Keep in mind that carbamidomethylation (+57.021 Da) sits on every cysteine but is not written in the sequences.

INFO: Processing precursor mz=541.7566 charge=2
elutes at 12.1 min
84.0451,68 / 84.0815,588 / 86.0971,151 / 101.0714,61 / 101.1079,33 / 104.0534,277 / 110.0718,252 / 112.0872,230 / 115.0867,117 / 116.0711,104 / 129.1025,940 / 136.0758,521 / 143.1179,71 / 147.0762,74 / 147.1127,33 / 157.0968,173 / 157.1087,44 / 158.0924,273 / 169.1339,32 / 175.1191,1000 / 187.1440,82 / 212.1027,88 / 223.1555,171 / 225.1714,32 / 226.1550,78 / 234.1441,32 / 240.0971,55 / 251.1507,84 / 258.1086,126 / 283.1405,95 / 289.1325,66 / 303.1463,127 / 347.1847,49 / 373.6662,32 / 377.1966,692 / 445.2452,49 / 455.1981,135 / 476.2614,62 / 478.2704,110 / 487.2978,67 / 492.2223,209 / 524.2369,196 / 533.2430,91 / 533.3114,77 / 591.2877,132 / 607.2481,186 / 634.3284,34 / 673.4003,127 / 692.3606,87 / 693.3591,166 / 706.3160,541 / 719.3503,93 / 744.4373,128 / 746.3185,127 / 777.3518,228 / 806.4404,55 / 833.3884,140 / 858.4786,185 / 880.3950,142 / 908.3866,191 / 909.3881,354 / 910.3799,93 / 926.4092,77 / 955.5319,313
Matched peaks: 175.1191 = y1, 377.1966 = y3, 492.2223 = y4, 607.2481 = y5, 926.4092 = y7, 157.0968 = b2, 476.2614 = b4, 591.2877 = b5, 706.3160 = b6, 777.3518 = b7, 908.3866 = b8, 157.1087 = y1-18, 158.0924 = y1-17, 289.1325 = y2-17, 746.3185 = y6-17, 373.6662 = y6-17^2, 909.3881 = y7-17, 455.1981 = y7-17^2, 129.1025 = a2, 880.3950 = a8, 533.2430 = precursor-17^2, 104.0534 = imm(M), 112.0872 = imm(R-17), 136.0758 = imm(Y)
Potential peptides: {"GVYRDDAMR": 0.99}
Chemical formula: C44H71N15O15S | Matched intensity: 60% | Cleavages seen: 6 of 8 | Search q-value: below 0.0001 | Protein's organism: Myxococcus xanthus | Precursor neutral mass: 1081.499 Da
Likely also present: KPNASVAVAAR (2+), giving 226.1550 = b2, 487.2978 = y5, 673.4003 = y7, 744.4373 = y8, 858.4786 = y9, 955.5319 = y10

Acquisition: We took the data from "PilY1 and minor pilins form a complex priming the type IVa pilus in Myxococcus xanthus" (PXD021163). Sample origin: Myxococcus xanthus DK 1622. Proteins were subjected to digestion with trypsin. The data come from Q Exactive.